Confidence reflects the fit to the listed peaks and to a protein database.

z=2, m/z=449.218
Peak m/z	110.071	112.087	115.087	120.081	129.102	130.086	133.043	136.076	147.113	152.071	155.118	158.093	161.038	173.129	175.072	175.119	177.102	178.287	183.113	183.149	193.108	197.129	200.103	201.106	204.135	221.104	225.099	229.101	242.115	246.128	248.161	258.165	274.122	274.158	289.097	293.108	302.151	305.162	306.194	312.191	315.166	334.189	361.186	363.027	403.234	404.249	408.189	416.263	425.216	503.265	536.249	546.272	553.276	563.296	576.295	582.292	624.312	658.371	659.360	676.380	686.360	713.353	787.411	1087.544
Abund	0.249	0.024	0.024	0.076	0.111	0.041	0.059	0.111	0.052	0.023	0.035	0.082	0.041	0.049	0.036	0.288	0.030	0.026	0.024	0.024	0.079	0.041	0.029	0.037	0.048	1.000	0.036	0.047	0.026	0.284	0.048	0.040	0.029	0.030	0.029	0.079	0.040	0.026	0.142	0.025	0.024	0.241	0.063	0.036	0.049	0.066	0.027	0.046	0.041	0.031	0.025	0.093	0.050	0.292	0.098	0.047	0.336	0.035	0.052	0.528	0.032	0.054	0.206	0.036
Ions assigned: 112.09 R-NH3 immonium; 133.04 a1; 136.08 Y immonium; 158.09 y1-NH3; 175.12 y1; 246.13 a2; 274.12 b2; 408.19 y3-NH3; 425.22 y3; 536.25 y4-NH3; 553.28 y4; 624.31 y5
Plausible peptides:
* C(cam)IAQSYR [fairly high, 90%]
PTMs: carbamidomethylation on C1
Intensity explained: 23%
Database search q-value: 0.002
Protein: Asparagine--tRNA ligase, cytoplasmic (Nars1, Q8BP47)
Protein positions: 327-333
Observed mass: 896.421 Da
Peptide ends: one end was not made by the enzyme

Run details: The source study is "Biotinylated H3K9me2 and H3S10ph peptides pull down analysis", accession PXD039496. Source organism: Mus musculus. Experimental condition: strain: EGFP-SSC cell line; material: spermatogonial stem cell lysate; time: 48 h differentiation co-culture; extract: biotin-streptavidin peptide pull-down, on-bead digest. Protein digestion was performed with trypsin. The peptides were measured on Orbitrap Fusion Lumos. Processing: isotope clusters collapsed and converted to charge 1; other peaks left as measured.